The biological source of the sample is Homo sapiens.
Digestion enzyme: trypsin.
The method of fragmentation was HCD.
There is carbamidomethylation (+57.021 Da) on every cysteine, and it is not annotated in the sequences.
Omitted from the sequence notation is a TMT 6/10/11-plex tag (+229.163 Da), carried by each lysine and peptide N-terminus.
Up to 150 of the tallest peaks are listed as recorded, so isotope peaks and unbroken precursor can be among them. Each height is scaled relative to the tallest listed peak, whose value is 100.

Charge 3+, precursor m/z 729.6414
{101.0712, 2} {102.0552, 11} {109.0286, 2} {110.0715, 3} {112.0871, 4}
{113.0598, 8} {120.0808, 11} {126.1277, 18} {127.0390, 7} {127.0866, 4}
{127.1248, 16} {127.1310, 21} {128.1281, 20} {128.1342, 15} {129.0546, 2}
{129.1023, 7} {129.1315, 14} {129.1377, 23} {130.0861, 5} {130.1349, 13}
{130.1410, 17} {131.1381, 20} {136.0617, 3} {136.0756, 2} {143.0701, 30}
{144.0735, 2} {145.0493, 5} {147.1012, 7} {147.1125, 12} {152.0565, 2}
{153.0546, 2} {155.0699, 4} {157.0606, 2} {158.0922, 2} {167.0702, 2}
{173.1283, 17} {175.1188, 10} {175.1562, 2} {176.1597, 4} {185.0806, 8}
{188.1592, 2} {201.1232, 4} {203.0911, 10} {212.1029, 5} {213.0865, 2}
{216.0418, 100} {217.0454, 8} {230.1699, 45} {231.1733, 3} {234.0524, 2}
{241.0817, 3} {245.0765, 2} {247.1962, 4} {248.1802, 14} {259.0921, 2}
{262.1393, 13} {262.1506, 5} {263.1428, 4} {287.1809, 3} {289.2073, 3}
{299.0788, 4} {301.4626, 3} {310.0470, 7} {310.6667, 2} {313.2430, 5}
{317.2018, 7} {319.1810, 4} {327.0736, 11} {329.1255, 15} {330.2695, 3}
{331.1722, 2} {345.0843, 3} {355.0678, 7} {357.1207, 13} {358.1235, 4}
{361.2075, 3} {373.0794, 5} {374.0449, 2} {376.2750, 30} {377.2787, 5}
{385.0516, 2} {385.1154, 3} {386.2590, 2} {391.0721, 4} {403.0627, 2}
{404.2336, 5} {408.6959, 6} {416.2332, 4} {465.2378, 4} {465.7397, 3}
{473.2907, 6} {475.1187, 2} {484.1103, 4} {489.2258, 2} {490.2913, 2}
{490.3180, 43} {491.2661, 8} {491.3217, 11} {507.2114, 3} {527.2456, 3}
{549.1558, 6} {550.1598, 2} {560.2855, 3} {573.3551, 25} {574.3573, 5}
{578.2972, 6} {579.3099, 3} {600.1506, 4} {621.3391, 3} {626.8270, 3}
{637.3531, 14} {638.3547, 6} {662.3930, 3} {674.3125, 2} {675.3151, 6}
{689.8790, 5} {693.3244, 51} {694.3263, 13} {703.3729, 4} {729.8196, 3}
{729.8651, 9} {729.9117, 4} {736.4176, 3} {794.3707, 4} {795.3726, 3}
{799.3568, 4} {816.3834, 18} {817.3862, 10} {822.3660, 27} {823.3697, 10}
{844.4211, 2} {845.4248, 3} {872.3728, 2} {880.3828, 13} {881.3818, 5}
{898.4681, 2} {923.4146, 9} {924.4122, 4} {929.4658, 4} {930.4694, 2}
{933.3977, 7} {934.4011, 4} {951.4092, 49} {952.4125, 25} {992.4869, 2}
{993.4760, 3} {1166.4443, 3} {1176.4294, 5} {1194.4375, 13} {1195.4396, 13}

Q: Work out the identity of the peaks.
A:
102.0552,imm. E
126.1277,reporter ion
127.1248,reporter ion
127.1310,reporter ion
128.1281,reporter ion
128.1342,reporter ion
129.1315,reporter ion
129.1377,reporter ion
130.1349,reporter ion
130.1410,reporter ion
131.1381,reporter ion
136.0756,imm. Y
216.0418,imm. Y(ph)
217.0454,imm. Y(ph) 13C
230.1699,tag ion
231.1733,tag ion 13C
287.1809,y3-CH4SO 2+
289.2073,a1
310.6667,y3-NH3 2+
317.2018,b1
319.1810,y3 2+
376.2750,y1
377.2787,y1 13C
404.2336,b2
473.2907,y2-NH3
490.3180,y2
491.2661,b3
491.3217,y2 13C
560.2855,b4-H2O
573.3551,y3-CH4SO
574.3573,y3-CH4SO 13C
578.2972,b4
600.1506,internal Y[+79.9663]IY[+79.9663]
637.3531,y3
638.3547,y3 13C
675.3151,b5-H2O
693.3244,b5
694.3263,b5 13C
794.3707,a6
795.3726,a6 13C
816.3834,y4-CH4SO
817.3862,y4-CH4SO 13C
822.3660,b6
823.3697,b6 13C
880.3828,y4
881.3818,y4 13C
923.4146,a7
924.4122,a7 13C
929.4658,y5-CH4SO
930.4694,y5-CH4SO 13C
933.3977,b7-H2O
934.4011,b7-H2O 13C
951.4092,b7
952.4125,b7 13C
1166.4443,a8
1176.4294,b8-H2O
1194.4375,b8
1195.4396,b8 13C

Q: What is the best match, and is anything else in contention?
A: SSSSDEEY[+79.9663]IY[+79.9663]M[+15.9949]NK
How sure: 99%